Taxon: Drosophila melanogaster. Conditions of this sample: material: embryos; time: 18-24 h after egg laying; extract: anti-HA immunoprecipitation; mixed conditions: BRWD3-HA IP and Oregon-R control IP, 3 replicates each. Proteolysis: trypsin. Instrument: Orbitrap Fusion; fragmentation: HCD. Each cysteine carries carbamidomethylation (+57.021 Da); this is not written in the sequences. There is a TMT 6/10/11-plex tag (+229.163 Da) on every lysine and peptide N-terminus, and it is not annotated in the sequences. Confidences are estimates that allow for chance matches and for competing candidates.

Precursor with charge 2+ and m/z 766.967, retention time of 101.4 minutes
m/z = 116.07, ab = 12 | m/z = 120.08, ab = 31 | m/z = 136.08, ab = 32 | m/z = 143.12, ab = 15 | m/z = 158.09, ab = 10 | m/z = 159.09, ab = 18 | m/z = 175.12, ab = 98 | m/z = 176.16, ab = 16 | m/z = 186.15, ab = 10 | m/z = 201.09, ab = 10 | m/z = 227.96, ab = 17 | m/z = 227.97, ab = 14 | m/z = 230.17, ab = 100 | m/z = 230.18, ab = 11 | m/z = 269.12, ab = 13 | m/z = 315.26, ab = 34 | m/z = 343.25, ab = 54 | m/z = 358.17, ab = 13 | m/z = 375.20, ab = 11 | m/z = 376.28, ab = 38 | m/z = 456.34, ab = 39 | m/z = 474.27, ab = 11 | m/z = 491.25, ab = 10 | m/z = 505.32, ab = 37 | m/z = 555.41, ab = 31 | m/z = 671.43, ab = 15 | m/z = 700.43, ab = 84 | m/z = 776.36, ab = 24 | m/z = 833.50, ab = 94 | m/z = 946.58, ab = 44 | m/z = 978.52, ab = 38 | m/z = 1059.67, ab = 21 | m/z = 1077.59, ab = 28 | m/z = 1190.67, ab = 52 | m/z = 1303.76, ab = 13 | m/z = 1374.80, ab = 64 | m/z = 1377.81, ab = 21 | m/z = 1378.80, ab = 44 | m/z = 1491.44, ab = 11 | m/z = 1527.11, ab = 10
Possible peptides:
- LLVYDILVAER (99%)
Calculated monoisotopic mass: 1531.9177 Da
Explained intensity: 65%
Backbone bonds with an ion: 8 of 10
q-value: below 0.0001
Precursor neutral mass: 1531.919 Da
Order taken from the database: Y4-D5, A9-E10
Peaks accounted for: y1 +R = 175.12; y3 +AE = 375.20; y4 +V = 474.27; y6 +IL = 700.43; y8 +YD = 978.52; y9 +V = 1077.59; y10 +L = 1190.67; b1 +L = 343.25; b2 +L = 456.34; b3 +V = 555.41; b5 +YD = 833.50; b6 +I = 946.58; b7 +L = 1059.67; y1-NH3 = 158.09; y3-NH3 = 358.17; a1 = 315.26; internal AE = 201.09; internal LVYD = 491.25; imm Y = 136.08; tag ion = 230.17